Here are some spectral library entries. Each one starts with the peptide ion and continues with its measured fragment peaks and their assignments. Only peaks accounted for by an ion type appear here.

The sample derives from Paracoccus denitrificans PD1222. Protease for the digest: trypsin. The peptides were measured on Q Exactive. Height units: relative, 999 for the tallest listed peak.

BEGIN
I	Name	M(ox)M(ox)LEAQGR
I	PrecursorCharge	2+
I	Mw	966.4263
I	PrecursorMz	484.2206
peak mass/charge height ion
1 84.045 114 immonium E-H2O
2 86.097 357 immonium L/I
3 101.072 150 immonium Q
4 102.055 61 immonium E
5 104.053 102 immonium M
6 112.088 90 immonium R-NH3
7 120.048 51 a1
8 158.093 110 y1-NH3
9 175.119 240 y1
10 215.115 27 y2-NH3
11 231.080 351 b2-CH4SO
12 232.141 239 y2
13 295.078 490 b2
14 343.174 21 y3-NH3
15 344.164 214 b3-CH4SO
16 360.200 201 y3
17 408.162 67 b3
18 410.702 97 y7²⁺
19 414.211 21 y4-NH3
20 431.237 598 y4
21 452.220 102 parent-CH4SO²⁺
22 475.707 26 parent-NH3²⁺
23 542.267 99 y5-H2O
24 560.279 877 y5
25 656.340 19 y6-NH3
26 673.363 999 y6
27 756.405 133 y7-CH4SO
28 820.397 79 y7
END
Assignment confidence: almost certain

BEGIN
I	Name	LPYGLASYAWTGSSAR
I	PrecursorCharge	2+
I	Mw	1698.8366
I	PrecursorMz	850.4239
peak mass/charge height ion
1 136.076 511 immonium Y
2 175.119 340 y1
3 183.150 415 a2
4 193.098 108 internal YG-CO
5 211.145 443 b2
6 221.093 73 internal YG
7 233.129 327 internal PY-CO
8 242.150 46 internal GLA
9 261.124 196 internal PY
10 318.145 584 internal PYG
11 334.177 51 internal YGL
12 356.198 39 b3-H2O
13 374.208 73 b3
14 403.236 421 a4
15 431.229 645 b4
16 477.242 187 y5
17 502.268 267 internal PYGLA
18 516.320 287 a5
19 544.313 147 b5
20 578.291 257 y6
21 587.357 115 a6
22 615.351 53 b6
23 764.364 267 y7
24 793.888 198 y15²⁺
25 835.407 566 y8
26 998.469 517 y9
27 1085.503 988 y10
28 1156.540 999 y11
29 1269.630 183 y12
30 1326.647 668 y13
31 1489.718 567 y14
END
Assignment confidence: almost certain

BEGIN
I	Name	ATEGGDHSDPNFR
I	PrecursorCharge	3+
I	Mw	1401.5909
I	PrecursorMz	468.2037
peak mass/charge height ion
1 102.056 182 immonium E
2 110.072 294 immonium H
3 112.088 15 immonium R-NH3
4 120.081 67 immonium F
5 145.097 460 a2
6 155.082 171 b2-H2O
7 158.093 34 y1-NH3
8 169.061 28 internal EG-H2O
9 173.092 232 b2
10 175.119 172 y1
11 185.092 36 internal DP-CO
12 187.071 34 internal EG
13 203.103 127 internal TE-CO
14 212.103 13 internal PN
15 213.086 61 internal DP
16 225.098 38 internal HS
17 231.098 53 internal TE
18 253.093 27 internal DH
19 267.146 33 y4²⁺
20 284.126 39 b3-H2O
21 305.162 14 y2-NH3
22 322.188 45 y2
23 340.128 35 internal DHS
24 367.136 60 internal GGDH
25 419.204 30 y3-NH3
26 427.699 46 y7-H2O²⁺
27 436.232 36 y3
28 436.705 156 y7²⁺
29 494.222 30 y8²⁺
30 516.257 47 y4-NH3
31 522.727 50 y9²⁺
32 533.284 999 y4
33 542.235 69 y10-H2O²⁺
34 551.243 272 y10²⁺
35 606.755 210 y11-H2O²⁺
36 615.761 151 y11²⁺
37 648.312 93 y5
38 666.280 37 y12²⁺
39 735.343 219 y6
40 872.399 38 y7
END
Assignment confidence: almost certain